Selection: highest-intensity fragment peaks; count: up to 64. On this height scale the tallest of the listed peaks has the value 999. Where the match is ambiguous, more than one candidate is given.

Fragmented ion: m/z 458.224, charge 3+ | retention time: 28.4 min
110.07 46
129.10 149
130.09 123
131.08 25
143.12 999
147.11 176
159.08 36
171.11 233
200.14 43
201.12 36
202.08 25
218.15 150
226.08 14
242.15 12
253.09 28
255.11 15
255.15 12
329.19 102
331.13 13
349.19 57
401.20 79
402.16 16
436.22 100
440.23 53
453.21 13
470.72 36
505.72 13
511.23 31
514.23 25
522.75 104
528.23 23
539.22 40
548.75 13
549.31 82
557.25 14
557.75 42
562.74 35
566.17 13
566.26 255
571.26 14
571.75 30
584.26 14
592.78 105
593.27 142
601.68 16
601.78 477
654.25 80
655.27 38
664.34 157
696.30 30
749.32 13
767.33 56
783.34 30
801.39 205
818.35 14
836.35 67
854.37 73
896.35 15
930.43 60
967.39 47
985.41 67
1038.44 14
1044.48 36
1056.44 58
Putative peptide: GLASNEHDLSMAK (prob. 99%)
Modified residues: none; Molecular formula: C56H93N17O21S; Explained intensity: 78%; Protein's organism: Homo sapiens; Measured neutral mass: 1371.650 Da
Peak labels: 110.07 Imm-H, 129.10 y1-H2O, 130.09 y1-NH3, 131.08 int. AS-CO, 143.12 a2, 147.11 y1, 159.08 int. AS, 171.11 b2, 200.14 y2-H2O, 201.12 y2-NH3, 202.08 int. SN, 218.15 y2, 242.15 b3, 253.09 int. HD, 331.13 int. SNE, 349.19 y3, 401.20 y7^2+, 402.16 int. ASNE, 436.22 y4, 453.21 int. HDLS, 514.23 y9-NH3^2+, 522.75 y9^2+, 549.31 y5, 557.25 y10-H2O^2+, 557.75 y10-NH3^2+, 566.26 y10^2+, 592.78 y11-H2O^2+, 593.27 y11-NH3^2+, 601.78 y11^2+, 664.34 y6, 801.39 y7, 1044.48 y9

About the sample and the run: The sample material stems from Homo sapiens. The fragments were produced by HCD.